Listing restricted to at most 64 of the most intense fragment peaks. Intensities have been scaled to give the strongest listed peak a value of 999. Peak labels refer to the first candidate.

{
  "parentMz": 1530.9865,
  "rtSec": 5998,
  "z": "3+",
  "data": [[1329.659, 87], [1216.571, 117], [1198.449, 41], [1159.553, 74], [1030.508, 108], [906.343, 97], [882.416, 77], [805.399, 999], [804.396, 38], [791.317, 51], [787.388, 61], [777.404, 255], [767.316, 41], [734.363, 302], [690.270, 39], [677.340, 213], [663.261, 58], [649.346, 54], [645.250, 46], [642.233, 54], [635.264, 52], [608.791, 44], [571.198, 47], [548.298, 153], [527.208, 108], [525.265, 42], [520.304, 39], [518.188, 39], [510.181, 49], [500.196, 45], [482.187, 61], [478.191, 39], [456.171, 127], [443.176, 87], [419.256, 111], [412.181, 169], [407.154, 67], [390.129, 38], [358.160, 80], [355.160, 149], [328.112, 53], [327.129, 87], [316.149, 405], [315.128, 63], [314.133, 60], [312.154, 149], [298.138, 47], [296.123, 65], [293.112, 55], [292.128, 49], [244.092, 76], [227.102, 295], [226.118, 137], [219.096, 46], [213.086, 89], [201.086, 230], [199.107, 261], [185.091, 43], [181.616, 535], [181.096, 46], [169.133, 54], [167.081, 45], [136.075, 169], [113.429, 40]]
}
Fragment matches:
y2	219.096
y3	316.149
b1	419.256
b2	548.298
b3	677.340
b4	734.363
b5	805.399
b7	1030.508
b8	1159.553
b9	1216.571
b10	1329.659
y2-H2O	201.086
y3-H2O	298.138
b5-H2O	787.388
a2	520.304
a3	649.346
a5	777.404
internal-PS-H2O	167.081
internal-PS	185.091
internal-EP-CO	199.107
internal-DP	213.086
internal-PQ	226.118
internal-EP	227.102
internal-NE	244.092
internal-YQ	292.128
internal-YE	293.112
internal-PSE-H2O	296.123
internal-PVD	312.154
internal-PSE	314.133
internal-QEG	315.128
internal-PDN	327.129
internal-DPD	328.112
internal-PQE	355.160
internal-LED	358.160
internal-YQD	407.154
internal-PQEG	412.181
internal-PSEE	443.176
internal-PDNE	456.171
internal-NEAY	478.191
internal-PSEEG	500.196
internal-PQEGI	525.265
internal-PDNEA	527.208
internal-PSEEGY	663.261
internal-PDNEAY	690.270
immonium Y	136.075
Proposed sequence: [TMTpro]-NEEGAPQEGILEDMPVDPDNEAYEMPSEEGYQDYEPEA, fairly high
Calculated mass: 4589.9335 Da
Error: +0.9 ppm
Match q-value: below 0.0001
Source protein: Alpha-synuclein (SNCA, P37840)
Organism: Homo sapiens
Precursor neutral mass: 4589.938 Da
Order not fixed by the main ion series: P6-Q7, L11-E35, E37-A38

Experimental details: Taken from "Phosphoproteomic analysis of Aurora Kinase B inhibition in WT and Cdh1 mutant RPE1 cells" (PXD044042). The material is from Homo sapiens. The proteins underwent trypsin digestion. Spectra from Orbitrap Eclipse, fragmentation method HCD.